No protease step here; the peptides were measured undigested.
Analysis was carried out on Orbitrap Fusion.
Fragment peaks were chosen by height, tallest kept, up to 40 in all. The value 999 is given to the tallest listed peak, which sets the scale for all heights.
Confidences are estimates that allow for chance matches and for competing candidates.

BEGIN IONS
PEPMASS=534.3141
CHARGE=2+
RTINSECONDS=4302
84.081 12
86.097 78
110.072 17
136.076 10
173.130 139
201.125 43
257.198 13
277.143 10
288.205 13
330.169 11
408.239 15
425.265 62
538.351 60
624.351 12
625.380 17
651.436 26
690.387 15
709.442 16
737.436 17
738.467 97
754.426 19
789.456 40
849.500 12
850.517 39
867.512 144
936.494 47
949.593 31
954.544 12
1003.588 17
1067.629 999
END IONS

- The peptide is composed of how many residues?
  The peptide has 9 residues.

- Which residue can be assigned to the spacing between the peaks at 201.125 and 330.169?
  Spacing 129.044 -> glutamate (E), residue mass 129.043.

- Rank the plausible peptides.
  SLESLIHRL (99%)

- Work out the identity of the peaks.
  - 288.205: y(2)
- 425.265: y(3)
- 538.351: y(4)
- 651.436: y(5)
- 738.467: y(6)
- 867.512: y(7)
- 201.125: b(2)
- 330.169: b(3)
- 408.239: y(3)-NH3
- 849.500: y(7)-H2O
- 173.130: a(2)
- 1067.629: parent
- 86.097: Imm-L/I
- 110.072: Imm-H
Likely co-fragmented peptide: RIPEQIIVV [z=2] - b(5) 624.351, b(6) 737.436, b(7) 850.517, b(8) 949.593